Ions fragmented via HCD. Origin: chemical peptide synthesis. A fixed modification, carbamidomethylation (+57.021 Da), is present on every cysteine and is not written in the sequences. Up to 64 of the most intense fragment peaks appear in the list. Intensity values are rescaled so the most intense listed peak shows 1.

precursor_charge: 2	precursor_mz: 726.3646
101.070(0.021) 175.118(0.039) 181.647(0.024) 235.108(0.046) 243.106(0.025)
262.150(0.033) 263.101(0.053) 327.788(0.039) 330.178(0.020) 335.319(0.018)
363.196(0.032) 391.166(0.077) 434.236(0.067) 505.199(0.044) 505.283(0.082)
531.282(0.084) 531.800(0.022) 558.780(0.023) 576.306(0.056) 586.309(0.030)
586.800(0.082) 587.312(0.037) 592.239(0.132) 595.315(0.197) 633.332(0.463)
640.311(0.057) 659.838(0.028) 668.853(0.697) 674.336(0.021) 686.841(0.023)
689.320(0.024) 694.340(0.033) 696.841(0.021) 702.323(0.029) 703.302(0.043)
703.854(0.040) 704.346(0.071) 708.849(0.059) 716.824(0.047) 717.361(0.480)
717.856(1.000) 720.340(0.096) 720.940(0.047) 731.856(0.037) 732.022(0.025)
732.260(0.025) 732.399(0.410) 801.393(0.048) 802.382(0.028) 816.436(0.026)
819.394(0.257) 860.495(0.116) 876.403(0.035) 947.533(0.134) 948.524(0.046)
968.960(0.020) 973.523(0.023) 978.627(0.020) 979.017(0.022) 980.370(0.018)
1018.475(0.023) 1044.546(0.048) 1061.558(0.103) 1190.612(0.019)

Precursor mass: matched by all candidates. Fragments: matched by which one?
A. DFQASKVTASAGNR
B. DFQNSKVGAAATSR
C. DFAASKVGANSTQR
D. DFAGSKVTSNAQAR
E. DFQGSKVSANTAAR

Selected: B, DFQNSKVGAAATSR. b and y ion matches: 7 for A, 21 for B, 4 for C, 7 for D and 7 for E.

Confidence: 0.99
Ions assigned:
mz,ion
101.07,Imm-Q
175.12,y1
235.11,a2
243.11,internal QN
262.15,y2
263.10,b2
330.18,internal NSK
363.20,y3
391.17,b3
434.24,y4
505.20,b4
505.28,y5
531.28,y11^2
576.31,y6
586.31,y12-H2O^2
586.80,b12-H2O^2
592.24,b5
595.32,y12^2
633.33,y7
659.84,y13-H2O^2
668.85,y13^2
702.32,b6-H2O
703.30,b6-NH3
717.36,prec-H2O^2
717.86,prec-NH3^2
720.34,b6
732.40,y8
801.39,b7-H2O
802.38,b7-NH3
819.39,b7
860.50,y9
947.53,y10
1018.48,b10
1044.55,y11-NH3
1061.56,y11